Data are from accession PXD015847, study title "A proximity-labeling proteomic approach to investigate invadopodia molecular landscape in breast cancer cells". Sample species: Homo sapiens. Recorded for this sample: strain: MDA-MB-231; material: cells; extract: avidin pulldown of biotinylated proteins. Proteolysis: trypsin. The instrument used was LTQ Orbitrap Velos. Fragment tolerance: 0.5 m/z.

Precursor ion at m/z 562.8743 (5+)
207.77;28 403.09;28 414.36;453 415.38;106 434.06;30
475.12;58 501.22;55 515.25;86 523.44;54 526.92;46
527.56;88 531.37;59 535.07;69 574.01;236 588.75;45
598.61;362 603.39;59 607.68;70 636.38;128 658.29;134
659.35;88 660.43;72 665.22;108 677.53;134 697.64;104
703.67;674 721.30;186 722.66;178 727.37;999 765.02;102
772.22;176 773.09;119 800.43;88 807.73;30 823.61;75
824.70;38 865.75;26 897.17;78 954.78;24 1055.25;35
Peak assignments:
414.36  y4 or b4
501.22  b5
527.56  y5
588.75  y11++
598.61  y6
800.43  y8
Candidate sequences: {"[+57.0215]-GSDPSTHQRPPSEMADFLSDAIPGLK": "15%", "GSDPSTHQRPPSEM[+57.0215]ADFLSDAIPGLK": "5%", "GSDPSTH[+57.0215]QRPPSEMADFLSDAIPGLK": "5%"}
These differ only in where the modification sits.
Precursor neutral mass: 2809.335 Da